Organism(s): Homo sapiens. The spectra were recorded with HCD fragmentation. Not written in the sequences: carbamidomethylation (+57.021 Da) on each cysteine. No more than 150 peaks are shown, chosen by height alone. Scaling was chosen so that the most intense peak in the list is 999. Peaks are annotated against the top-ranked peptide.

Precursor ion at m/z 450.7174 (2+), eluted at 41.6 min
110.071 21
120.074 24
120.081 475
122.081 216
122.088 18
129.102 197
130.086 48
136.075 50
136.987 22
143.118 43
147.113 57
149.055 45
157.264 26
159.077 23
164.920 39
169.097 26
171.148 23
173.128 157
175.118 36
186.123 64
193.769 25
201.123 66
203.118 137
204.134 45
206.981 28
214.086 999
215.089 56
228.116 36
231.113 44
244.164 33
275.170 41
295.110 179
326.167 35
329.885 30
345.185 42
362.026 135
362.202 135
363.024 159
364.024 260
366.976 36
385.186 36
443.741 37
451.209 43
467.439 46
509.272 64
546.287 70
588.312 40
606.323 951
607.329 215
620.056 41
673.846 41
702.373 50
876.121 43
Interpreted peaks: y1 at 147.113; y2 at 204.134; y3 at 275.170; y4 at 362.202; y5 at 509.272; y6 at 606.323; b2 at 295.110; y1-H2O at 129.102; y1-NH3 at 130.086; y2-H2O at 186.123; y6-H2O at 588.312; b2-CH4SO at 231.113; imm F at 120.081; y6 M+1 at 607.329
Candidate: FM[+15.9949]PFSAGK - confident, 99%
Modified residues: oxidation on M2
Elemental formula: C42H61N9O11S
Calculated mass: 899.4211 Da
Precursor mass error: -1.0 ppm
Bonds covered: 6 of 7
Residues the ladder does not order: F1-M2